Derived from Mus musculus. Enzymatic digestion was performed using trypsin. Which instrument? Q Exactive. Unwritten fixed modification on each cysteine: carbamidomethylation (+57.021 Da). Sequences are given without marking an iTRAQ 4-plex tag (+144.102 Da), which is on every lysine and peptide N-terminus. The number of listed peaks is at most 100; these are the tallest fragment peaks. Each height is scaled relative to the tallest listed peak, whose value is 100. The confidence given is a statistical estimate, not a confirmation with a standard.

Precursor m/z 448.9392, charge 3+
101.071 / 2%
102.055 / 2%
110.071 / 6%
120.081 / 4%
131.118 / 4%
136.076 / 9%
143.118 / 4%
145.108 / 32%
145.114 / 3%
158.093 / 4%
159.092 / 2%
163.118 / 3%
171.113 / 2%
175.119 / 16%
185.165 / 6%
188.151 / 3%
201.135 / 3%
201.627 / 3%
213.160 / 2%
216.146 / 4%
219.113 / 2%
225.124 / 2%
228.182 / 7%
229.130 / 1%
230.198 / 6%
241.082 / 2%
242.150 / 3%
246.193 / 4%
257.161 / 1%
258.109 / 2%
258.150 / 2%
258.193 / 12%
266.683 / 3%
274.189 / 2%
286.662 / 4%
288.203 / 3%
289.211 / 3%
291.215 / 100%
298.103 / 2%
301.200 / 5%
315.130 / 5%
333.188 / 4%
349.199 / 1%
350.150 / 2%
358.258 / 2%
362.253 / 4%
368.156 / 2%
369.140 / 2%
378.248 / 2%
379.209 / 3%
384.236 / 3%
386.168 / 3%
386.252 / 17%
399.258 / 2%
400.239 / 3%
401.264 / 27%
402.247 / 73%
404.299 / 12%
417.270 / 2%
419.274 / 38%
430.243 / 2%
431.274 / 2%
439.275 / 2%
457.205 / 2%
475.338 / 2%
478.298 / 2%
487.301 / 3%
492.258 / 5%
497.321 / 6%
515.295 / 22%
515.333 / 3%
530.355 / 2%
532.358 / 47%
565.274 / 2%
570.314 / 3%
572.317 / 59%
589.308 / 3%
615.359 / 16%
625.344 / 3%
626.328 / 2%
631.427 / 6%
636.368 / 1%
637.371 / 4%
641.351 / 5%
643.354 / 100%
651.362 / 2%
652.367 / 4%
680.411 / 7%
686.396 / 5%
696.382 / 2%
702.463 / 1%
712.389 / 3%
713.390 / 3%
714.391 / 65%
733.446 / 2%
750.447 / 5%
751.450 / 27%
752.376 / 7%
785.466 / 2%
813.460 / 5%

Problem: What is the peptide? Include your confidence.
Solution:
#1 IQEGAAVLQK (prob. 99%)

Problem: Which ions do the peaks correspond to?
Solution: 291.215 (y1); 419.274 (y2); 532.358 (y3); 266.683 (y3++); 631.427 (y4); 702.463 (y5); 258.193 (b1); 386.252 (b2); 515.295 (b3); 572.317 (b4); 643.354 (b5); 714.391 (b6); 813.460 (b7); 274.189 (y1-NH3); 401.264 (y2-H2O); 402.247 (y2-NH3); 201.627 (y2-NH3++); 515.333 (y3-NH3); 625.344 (b5-H2O); 626.328 (b5-NH3); 696.382 (b6-H2O); 230.198 (a1); 358.258 (a2); 487.301 (a3); 615.359 (a5); 686.396 (a6); 785.466 (a7); 143.118 (int AV-CO); 171.113 (int AV); 185.165 (int VL-CO); 213.160 (int VL); 242.150 (int LQ); 258.109 (int QE); 315.130 (int QEG); 386.168 (int QEGA); 101.071 (immonium Q); 102.055 (immonium E); 145.108 (whole tag)

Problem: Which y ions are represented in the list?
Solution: y1, y2, y3, y4 and y5.

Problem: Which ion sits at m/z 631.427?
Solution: Peak at m/z 631.427, assigned y4: the last 4 residues (VLQK), charge 1+.

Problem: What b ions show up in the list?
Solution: b1, b2, b3, b4, b5, b6 and b7.